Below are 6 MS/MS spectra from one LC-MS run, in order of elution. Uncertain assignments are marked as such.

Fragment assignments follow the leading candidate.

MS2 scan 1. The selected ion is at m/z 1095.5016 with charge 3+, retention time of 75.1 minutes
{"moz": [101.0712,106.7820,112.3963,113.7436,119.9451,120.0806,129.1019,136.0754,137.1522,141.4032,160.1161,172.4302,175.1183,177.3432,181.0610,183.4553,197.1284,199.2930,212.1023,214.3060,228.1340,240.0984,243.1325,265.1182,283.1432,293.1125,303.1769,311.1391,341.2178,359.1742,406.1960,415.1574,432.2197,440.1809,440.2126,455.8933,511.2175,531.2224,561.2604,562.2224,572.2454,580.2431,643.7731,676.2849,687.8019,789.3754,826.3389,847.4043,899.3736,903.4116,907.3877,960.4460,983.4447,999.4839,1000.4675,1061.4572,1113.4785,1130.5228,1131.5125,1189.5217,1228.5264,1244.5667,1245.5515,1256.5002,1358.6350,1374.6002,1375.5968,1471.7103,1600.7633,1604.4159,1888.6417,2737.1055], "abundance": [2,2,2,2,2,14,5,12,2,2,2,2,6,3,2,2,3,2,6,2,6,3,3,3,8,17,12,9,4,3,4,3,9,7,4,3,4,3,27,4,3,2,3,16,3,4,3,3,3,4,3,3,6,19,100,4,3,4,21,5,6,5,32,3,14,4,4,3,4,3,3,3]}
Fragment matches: 175.1183 [y1 +R]; 303.1769 [y2 +Q]; 432.2197 [y3 +E]; 561.2604 [y4 +E]; 676.2849 [y5 +N[Deamidated]]; 789.3754 [y6 +L]; 903.4116 [y7 +N]; 1000.4675 [y8 +P]; 1131.5125 [y9 +M]; 1245.5515 [y10 +N]; 1358.6350 [y11 +L]; 1471.7103 [y12 +I]; 1600.7633 [y13 +E]; 415.1574 [b4]; 562.2224 [b5 +F]; 1061.4572 [b9]; 1189.5217 [b10 +Q]; 1374.6002 [b12 +NA]; 687.8019 [b12²⁺]; 907.3877 [b15²⁺ +FYE]; 983.4447 [y8-NH3]; 1228.5264 [y10-NH3]; 643.7731 [b11-NH3²⁺]; 212.1023 [internal PN]; 228.1340 [internal LN]; 243.1325 [internal EI]; 265.1182 [internal YE-CO]; 283.1432 [internal FY-CO]; 293.1125 [internal YE]; 311.1391 [internal FY]; 341.2178 [internal ILN]; 359.1742 [internal LNM]; 406.1960 [internal YEI]; 440.1809 [internal FYE]; 440.2126 [internal PNLN[Deamidated]]; 511.2175 [internal AFYE]; 101.0712 [Q immonium]; 120.0806 [F immonium]; 136.0754 [Y immonium]; 1375.5968 [b12+i]
Peptide: ADNNFNKEQQNAFYEILNMPNLN[Deamidated]EEQR (99%)
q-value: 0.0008

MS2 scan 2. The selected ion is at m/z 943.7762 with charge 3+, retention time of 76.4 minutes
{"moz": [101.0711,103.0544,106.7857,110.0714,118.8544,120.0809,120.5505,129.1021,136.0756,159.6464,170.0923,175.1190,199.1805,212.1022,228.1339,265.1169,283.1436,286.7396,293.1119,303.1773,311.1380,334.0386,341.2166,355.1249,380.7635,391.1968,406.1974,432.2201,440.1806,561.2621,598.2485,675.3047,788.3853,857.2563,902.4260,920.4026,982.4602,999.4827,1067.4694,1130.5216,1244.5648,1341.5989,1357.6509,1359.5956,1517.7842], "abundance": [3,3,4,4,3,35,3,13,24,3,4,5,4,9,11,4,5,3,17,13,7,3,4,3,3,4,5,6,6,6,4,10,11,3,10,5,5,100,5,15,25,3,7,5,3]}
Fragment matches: 175.1190 [y1 +R]; 303.1773 [y2 +Q]; 432.2201 [y3 +E]; 561.2621 [y4 +E]; 675.3047 [y5 +N]; 788.3853 [y6 +L]; 902.4260 [y7 +N]; 999.4827 [y8 +P]; 1130.5216 [y9 +M]; 1244.5648 [y10 +N]; 1357.6509 [y11 +L]; 391.1968 [b3 +FN[Deamidated]K]; 920.4026 [b8]; 1067.4694 [b9 +F]; 1359.5956 [b11 +YE]; 982.4602 [y8-NH3]; 212.1022 [internal PN]; 228.1339 [internal LN]; 265.1169 [internal YE-CO]; 283.1436 [internal FY-CO]; 293.1119 [internal YE]; 311.1380 [internal FY]; 341.2166 [internal ILN]; 406.1974 [internal YEI]; 440.1806 [internal FYE]; 101.0711 [Q immonium]; 120.0809 [F immonium]; 136.0756 [Y immonium]
Peptide: FN[Deamidated]KDQQSAFYEILNMPNLNEEQR (80%)

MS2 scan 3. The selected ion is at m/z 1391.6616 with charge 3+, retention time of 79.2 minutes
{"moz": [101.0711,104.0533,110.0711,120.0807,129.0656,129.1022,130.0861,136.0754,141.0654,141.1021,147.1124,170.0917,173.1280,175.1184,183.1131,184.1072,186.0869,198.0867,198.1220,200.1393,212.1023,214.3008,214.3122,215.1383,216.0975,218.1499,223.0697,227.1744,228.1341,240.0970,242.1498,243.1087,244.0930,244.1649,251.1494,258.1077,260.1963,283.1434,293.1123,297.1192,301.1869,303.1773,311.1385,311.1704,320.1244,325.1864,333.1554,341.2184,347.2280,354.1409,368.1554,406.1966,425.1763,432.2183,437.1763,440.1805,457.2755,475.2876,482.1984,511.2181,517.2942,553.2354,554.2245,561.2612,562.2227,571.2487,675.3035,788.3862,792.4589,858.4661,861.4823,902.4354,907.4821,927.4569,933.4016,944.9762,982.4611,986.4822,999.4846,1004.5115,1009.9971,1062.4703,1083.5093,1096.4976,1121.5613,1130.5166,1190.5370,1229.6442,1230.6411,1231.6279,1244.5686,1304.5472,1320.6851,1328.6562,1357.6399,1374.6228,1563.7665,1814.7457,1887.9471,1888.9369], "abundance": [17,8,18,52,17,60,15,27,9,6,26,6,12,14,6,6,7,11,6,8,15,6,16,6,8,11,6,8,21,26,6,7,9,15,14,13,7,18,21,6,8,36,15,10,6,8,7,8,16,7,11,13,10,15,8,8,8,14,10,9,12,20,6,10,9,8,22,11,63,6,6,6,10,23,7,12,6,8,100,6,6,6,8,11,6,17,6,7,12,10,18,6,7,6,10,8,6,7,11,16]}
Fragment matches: 147.1124 [y1 +K]; 260.1963 [y2 +L]; 347.2280 [y3 +S]; 475.2876 [y4 +Q]; 792.4589 [y7 +GFI]; 907.4821 [y8 +N[Deamidated]]; 1320.6851 [y11 +EQR]; 1563.7665 [y13 +NE]; 1887.9471 [y16 +PNL]; 1009.9971 [y17²⁺ +M]; 562.2227 [b5]; 933.4016 [b8 +NKE]; 1304.5472 [b11 +QQN[Deamidated]]; 1814.7457 [b15]; 129.1022 [y1-H2O]; 130.0861 [y1-NH3]; 457.2755 [y4-H2O]; 320.1244 [internal N[Deamidated]GF]; 325.1864 [internal PNL]; 341.2184 [internal ILN]; 406.1966 [internal YEI]; 440.1805 [internal FYE]; 511.2181 [internal AFYE]; 101.0711 [Q immonium]; 104.0533 [M immonium]; 120.0807 [F immonium]; 136.0754 [Y immonium]; 1888.9369 [y16+i]
Peptide: ADNNFNKEQQN[Deamidated]AFYEILNMPNLNEEQRN[Deamidated]GFIQSLK (50%); ADNNFNKEQQ[Deamidated]NAFYEILNMPNLNEEQRN[Deamidated]GFIQSLK (15%); ADNNFNKEQ[Deamidated]QNAFYEILNMPNLNEEQRN[Deamidated]GFIQSLK (15%)

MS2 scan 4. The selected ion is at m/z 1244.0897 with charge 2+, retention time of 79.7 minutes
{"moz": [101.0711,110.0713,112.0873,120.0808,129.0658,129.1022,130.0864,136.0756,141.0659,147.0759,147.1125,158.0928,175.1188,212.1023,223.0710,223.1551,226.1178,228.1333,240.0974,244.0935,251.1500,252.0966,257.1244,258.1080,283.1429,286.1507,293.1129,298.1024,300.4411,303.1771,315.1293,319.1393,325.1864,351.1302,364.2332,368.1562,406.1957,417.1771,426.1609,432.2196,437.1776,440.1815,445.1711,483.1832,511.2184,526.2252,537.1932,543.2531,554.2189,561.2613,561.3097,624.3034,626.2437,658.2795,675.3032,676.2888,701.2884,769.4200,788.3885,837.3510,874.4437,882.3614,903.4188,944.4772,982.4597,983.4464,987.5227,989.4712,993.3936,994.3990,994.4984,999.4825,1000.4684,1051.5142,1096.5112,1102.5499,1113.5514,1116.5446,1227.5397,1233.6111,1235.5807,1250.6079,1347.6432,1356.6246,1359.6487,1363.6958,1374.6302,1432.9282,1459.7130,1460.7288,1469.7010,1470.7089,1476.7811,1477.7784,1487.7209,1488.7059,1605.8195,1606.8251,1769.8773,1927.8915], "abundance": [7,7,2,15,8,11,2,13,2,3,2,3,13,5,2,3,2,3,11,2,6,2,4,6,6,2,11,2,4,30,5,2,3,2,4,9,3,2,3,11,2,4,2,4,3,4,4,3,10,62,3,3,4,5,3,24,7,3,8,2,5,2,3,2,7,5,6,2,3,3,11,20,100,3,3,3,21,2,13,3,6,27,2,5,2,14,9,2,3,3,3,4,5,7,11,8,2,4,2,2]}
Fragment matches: 175.1188 [y1 +R]; 303.1771 [y2 +Q]; 432.2196 [y3 +E]; 561.2613 [y4 +E]; 676.2888 [y5 +N[Deamidated]]; 903.4188 [y7 +NL]; 1000.4684 [y8 +P]; 1113.5514 [y9 +L]; 1250.6079 [y10 +H]; 1363.6958 [y11 +L]; 1476.7811 [y12 +I]; 1605.8195 [y13 +E]; 1051.5142 [y17²⁺]; 258.1080 [b2 +EQ]; 882.3614 [b7]; 1374.6302 [b11]; 1487.7209 [b12 +L]; 158.0928 [y1-NH3]; 286.1507 [y2-NH3]; 543.2531 [y4-H2O]; 658.2795 [y5-H2O]; 982.4597 [y8-H2O]; 983.4464 [y8-NH3]; 240.0974 [b2-H2O]; 368.1562 [b3-H2O]; 483.1832 [b4-H2O]; 554.2189 [b5-H2O]; 701.2884 [b6-H2O]; 993.3936 [b8-H2O]; 1356.6246 [b11-H2O]; 1469.7010 [b12-H2O]; 1459.7130 [a12]; 1235.5807 [precursor-NH3²⁺]; 212.1023 [internal PN]; 223.1551 [internal LH-CO]; 228.1333 [internal NL]; 244.0935 [internal QN[Deamidated]]; 251.1500 [internal LH]; 257.1244 [internal QQ]; 293.1129 [internal YE]; 315.1293 [internal QN[Deamidated]A]; 325.1864 [internal LPN]; 364.2332 [internal ILH]; 406.1957 [internal YEI]; 440.1815 [internal FYE]; 511.2184 [internal AFYE]; 101.0711 [Q immonium]; 110.0713 [H immonium]; 112.0873 [R-NH3 immonium]; 120.0808 [F immonium]; 136.0756 [Y immonium]; 994.3990 [b8-H2O+i]; 1460.7288 [a12+i]; 1470.7089 [b12-H2O+i]; 1477.7784 [y12+i]; 1606.8251 [y13+i]
Peptide: EQQN[Deamidated]AFYEILHLPNLN[Deamidated]EEQR (55%); EQQN[Deamidated]AFYEILHLPN[Deamidated]LNEEQR (40%)

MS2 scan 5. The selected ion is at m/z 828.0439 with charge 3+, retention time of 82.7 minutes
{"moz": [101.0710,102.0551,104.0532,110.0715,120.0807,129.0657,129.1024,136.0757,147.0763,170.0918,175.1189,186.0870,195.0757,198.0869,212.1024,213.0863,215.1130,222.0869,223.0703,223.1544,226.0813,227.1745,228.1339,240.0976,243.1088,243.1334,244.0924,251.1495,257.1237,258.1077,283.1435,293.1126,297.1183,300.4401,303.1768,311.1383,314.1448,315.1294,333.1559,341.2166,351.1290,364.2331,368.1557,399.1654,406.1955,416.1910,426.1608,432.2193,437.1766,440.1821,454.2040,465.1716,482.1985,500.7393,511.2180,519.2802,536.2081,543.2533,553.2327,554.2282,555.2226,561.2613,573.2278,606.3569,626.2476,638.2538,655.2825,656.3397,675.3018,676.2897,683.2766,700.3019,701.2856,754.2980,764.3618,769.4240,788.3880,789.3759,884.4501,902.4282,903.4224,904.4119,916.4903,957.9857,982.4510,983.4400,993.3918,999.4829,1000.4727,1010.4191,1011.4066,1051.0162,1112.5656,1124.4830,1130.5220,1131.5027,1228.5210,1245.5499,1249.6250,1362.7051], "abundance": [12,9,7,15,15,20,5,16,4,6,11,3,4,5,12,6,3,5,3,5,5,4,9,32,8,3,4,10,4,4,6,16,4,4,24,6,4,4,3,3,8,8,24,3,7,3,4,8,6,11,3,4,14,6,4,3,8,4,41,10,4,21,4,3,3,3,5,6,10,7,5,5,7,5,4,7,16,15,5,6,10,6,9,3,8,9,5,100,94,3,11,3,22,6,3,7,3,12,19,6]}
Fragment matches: none made
Peptide: no peptide assigned

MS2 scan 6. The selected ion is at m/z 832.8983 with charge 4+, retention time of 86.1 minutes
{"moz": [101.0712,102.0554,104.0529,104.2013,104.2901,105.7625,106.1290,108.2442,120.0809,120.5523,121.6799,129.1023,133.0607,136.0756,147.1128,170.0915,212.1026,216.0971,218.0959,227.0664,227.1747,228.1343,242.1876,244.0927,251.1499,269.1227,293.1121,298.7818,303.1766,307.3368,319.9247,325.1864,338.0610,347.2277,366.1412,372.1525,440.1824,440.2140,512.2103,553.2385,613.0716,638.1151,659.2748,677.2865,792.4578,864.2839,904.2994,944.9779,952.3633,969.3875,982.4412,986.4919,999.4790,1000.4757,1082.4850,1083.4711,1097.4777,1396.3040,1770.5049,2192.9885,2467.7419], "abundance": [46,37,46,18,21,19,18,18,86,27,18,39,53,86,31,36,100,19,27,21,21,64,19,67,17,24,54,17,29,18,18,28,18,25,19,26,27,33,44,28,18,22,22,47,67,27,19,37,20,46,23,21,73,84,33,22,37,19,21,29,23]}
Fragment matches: 147.1128 [y1 +K]; 347.2277 [y3 +SL]; 792.4578 [y7]; 944.9779 [y16²⁺]; 986.4919 [y25³⁺]; 244.0927 [b2 +DQ]; 372.1525 [b3 +Q]; 677.2865 [b6 +SAF]; 969.3875 [b8 +YE]; 1082.4850 [b9 +I]; 129.1023 [y1-H2O]; 242.1876 [y2-H2O]; 227.0664 [b2-NH3]; 512.2103 [b5-H2O]; 659.2748 [b6-H2O]; 952.3633 [b8-NH3]; 216.0971 [a2]; 440.1824 [internal FYE]; 440.2140 [internal PN[Deamidated]LN]; 101.0712 [Q immonium]; 102.0554 [E immonium]; 104.0529 [M immonium]; 120.0809 [F immonium]; 136.0756 [Y immonium]
Peptide: DQQSAFYEILNMPN[Deamidated]LNEEQRN[Deamidated]GFIQSLK (30%); DQQSAFYEILNMPNLN[Deamidated]EEQRN[Deamidated]GFIQSLK (25%); DQQSAFYEILNMPNLNEEQ[Deamidated]RN[Deamidated]GFIQSLK (15%); DQQSAFYEILNMPNLNEEQRN[Deamidated]GFIQ[Deamidated]SLK (5%)

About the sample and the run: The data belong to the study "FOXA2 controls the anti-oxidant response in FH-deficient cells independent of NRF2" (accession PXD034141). The sample originates from Mus musculus. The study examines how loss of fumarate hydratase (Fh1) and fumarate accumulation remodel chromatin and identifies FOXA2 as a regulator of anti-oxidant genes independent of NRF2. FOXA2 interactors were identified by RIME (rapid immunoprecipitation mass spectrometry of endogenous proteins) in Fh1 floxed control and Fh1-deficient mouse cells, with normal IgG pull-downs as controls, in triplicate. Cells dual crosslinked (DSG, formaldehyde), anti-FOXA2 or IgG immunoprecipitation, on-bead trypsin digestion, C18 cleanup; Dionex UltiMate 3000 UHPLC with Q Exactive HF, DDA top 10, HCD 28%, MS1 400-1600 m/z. Recorded for this sample: strain: Fh1fl/fl cell line; material: cells; genotype: wild type (Fh1 floxed); treatment: normal IgG pull-down; time: 48 hours culture; extract: RIME immunoprecipitation, on-bead tryptic digest. The protease used was trypsin. The instrument in this experiment was Q Exactive HF; ions were fragmented by HCD.